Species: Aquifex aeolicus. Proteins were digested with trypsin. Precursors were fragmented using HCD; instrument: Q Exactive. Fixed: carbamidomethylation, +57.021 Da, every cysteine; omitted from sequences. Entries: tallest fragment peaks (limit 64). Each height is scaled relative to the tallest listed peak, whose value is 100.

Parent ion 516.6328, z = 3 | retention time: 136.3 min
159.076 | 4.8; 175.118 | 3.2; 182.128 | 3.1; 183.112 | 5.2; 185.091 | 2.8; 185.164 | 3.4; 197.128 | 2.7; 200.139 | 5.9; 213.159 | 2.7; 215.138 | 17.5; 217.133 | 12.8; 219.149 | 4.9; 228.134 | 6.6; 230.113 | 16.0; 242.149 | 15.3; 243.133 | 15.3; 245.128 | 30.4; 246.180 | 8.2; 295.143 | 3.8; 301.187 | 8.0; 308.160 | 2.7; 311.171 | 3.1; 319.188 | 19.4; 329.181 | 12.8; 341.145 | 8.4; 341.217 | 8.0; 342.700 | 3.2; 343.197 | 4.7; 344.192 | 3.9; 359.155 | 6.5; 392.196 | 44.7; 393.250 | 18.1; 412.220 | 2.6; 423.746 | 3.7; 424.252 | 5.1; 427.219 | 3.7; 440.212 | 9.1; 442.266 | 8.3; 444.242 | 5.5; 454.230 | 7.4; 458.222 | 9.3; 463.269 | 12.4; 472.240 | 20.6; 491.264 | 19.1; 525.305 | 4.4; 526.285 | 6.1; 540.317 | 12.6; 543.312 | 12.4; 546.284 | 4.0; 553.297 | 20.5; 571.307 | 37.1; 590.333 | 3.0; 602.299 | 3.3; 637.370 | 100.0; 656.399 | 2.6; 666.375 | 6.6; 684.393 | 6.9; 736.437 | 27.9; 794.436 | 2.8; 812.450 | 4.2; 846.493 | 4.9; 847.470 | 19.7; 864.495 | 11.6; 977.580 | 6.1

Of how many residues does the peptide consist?
Peptide length = 14 residues.

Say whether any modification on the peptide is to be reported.
No modifications to list.

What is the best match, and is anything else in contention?
LETGAVIQVPFFVK
Probability: 99%

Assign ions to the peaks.
159.076 -> internal TG | 185.164 -> internal VI-CO | 197.128 -> y3^2 | 200.139 -> internal QV-CO | 213.159 -> internal VI | 215.138 -> a2 | 217.133 -> internal PF-CO | 228.134 -> internal QV | 230.113 -> internal TGA | 242.149 -> internal IQ | 243.133 -> b2 | 245.128 -> internal PF | 246.180 -> y2 | 295.143 -> internal FF | 319.188 -> y5^2 | 329.181 -> internal TGAV | 341.217 -> internal VIQ | 359.155 -> internal ETGA | 392.196 -> internal PFF | 393.250 -> y3 | 444.242 -> a5 | 454.230 -> b5-H2O | 472.240 -> b5 | 491.264 -> internal VPFF | 540.317 -> y4 | 543.312 -> a6 | 553.297 -> b6-H2O | 571.307 -> b6 | 637.370 -> y5 | 656.399 -> a7 | 666.375 -> b7-H2O | 684.393 -> b7 | 736.437 -> y6 | 794.436 -> b8-H2O | 812.450 -> b8 | 847.470 -> y7-NH3 | 864.495 -> y7 | 977.580 -> y8

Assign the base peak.
The peak at m/z 637.370 is y5: the last 5 residues (PFFVK), charge 1+.

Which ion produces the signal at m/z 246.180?
The ion y2 accounts for m/z 246.180: the last 2 residues (VK), charge 1+.